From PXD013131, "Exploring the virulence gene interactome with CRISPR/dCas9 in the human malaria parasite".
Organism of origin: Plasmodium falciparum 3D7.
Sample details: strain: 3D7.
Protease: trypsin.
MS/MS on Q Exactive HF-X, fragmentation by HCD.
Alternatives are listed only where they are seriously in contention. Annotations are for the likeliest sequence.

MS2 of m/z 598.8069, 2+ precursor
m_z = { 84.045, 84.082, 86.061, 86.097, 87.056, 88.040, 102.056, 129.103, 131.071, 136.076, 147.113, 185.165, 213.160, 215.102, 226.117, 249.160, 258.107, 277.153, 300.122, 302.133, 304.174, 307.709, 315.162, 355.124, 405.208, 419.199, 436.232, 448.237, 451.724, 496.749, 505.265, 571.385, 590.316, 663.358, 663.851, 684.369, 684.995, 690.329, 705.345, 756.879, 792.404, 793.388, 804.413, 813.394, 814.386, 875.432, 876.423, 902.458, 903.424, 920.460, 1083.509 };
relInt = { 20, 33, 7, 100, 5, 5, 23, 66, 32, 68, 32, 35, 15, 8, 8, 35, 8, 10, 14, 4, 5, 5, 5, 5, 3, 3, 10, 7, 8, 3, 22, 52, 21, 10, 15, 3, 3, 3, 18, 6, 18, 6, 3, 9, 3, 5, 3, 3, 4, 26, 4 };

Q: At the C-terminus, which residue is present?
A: Arginine, symbol R.

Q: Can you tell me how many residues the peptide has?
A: The peptide is 9 residues long.

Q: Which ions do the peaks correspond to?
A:
  84.045 Imm-E-H2O
  86.097 Imm-L/I
  87.056 Imm-N
  102.056 Imm-E
  136.076 Imm-Y
  249.160 a2
  277.153 b2
  405.208 b3
  419.199 y3-NH3
  436.232 y3
  451.724 y7-H2O(2+)
  663.358 y5
  792.404 y6
  875.432 b7
  902.458 y7-H2O
  903.424 y7-NH3
  920.460 y7
  1083.509 y8

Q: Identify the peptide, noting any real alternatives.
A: LYQENINFR
How sure: very strong

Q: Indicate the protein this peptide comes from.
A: SNARE protein, putative (PF3D7_1303200.1, Q8IET3), residues 162 to 170 (not unique: other genes encoding it, 1).

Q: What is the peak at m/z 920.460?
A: Peak m/z 920.460 -> y7: the last 7 residues (QENINFR), charge 1+.

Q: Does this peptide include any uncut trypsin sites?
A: No, none.